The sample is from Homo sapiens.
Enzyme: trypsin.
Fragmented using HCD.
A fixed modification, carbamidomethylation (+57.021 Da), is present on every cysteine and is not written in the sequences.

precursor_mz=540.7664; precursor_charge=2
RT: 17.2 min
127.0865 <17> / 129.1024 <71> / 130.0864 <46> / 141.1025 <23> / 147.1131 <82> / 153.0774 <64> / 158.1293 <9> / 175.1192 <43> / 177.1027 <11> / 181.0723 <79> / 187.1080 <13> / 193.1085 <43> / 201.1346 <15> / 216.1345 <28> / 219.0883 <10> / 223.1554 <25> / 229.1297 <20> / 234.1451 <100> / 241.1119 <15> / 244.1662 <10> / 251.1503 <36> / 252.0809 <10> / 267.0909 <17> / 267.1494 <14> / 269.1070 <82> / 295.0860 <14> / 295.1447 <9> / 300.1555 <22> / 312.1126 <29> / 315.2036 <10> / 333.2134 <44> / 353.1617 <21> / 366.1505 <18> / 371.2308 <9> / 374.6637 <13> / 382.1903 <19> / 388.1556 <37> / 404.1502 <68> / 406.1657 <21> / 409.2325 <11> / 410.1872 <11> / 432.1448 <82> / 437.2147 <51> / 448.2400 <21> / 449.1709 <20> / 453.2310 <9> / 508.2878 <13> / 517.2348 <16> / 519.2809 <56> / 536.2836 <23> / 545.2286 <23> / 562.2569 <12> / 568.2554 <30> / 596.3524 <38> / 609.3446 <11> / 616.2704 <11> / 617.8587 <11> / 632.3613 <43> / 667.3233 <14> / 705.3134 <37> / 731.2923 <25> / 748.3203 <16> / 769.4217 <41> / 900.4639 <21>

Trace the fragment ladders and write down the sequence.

The neutral mass calculated from the precursor m/z 540.7664 and charge 2+ is 1079.518 Da.

y series, C-terminal residue first, counted from water plus a proton (19.018):
y1 147.1131: +128.0953 = K
y2 234.1451: +87.0320 = S
y3 333.2134: +99.0683 = V
y4 448.2400: +115.0266 = D
y5 519.2809: +71.0409 = A
y6 632.3613: +113.0804 = L/I
y7 769.4217: +137.0604 = H
y8 900.4639: +131.0422 = M
Delta (MH+ - last y): 180.06 = H with the terminal +43.01

b ions in order from the N-terminus, measured from a proton (1.007):
b1 181.0723: +180.0650 = H with the terminal +43.01
b2 312.1126: +131.0403 = M
b3 449.1709: +137.0583 = H
b4 562.2569: +113.0860 = L/I
b ion 748.3203: +186.0634 = a gap that fits W, or A + D, or E + G (order open)
MH+ - H2O - last b ion: 314.19 = a gap, not read here

The match is (carb)-HMHIADVSK (calculated mass 1079.518 Da). The ladders do not distinguish L from I.

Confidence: confident, 99%
Peak assignments:
- 147.1131: y1
- 234.1451: y2
- 333.2134: y3
- 448.2400: y4
- 519.2809: y5
- 632.3613: y6
- 769.4217: y7
- 900.4639: y8
- 181.0723: b1
- 312.1126: b2
- 449.1709: b3
- 562.2569: b4
- 748.3203: b6
- 374.6637: b6 2+
- 129.1024: y1-H2O
- 130.0864: y1-NH3
- 216.1345: y2-H2O
- 315.2036: y3-H2O
- 153.0774: a1
- 300.1555: int. IAD
- 382.1903: int. MHI
- 437.2147: int. HIAD
- 453.2310: int. MHIA